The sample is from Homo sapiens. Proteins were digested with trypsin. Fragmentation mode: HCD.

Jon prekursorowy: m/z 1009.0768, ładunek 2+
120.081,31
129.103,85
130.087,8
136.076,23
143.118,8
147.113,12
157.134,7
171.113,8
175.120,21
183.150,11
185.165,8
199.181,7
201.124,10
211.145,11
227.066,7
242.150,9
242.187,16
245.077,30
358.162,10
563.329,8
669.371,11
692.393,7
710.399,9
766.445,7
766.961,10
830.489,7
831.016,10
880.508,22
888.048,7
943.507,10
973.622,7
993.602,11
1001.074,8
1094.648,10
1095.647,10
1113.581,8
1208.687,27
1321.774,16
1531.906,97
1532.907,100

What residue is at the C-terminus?
Arginine, symbol R.

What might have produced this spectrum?
EDLKPLLNTLGLFFQIR, probability 99%

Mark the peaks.
* 120.081 = imm F
* 143.118 = int(LG-CO)
* 171.113 = int(LG)
* 175.120 = y(1)
* 183.150 = int(PL-CO)
* 211.145 = int(PL)
* 227.066 = b(2)-H2O
* 242.150 = int(QI)
* 242.187 = int(LK)
* 245.077 = b(2)
* 358.162 = b(3)
* 563.329 = y(4)
* 710.399 = y(5)
* 766.445 = y(13)++
* 830.489 = y(14)++
* 880.508 = y(7)
* 993.602 = y(8)
* 1094.648 = y(9)
* 1095.647 = y(9) iso1
* 1208.687 = y(10)
* 1321.774 = y(11)
* 1531.906 = y(13)
* 1532.907 = y(13) iso1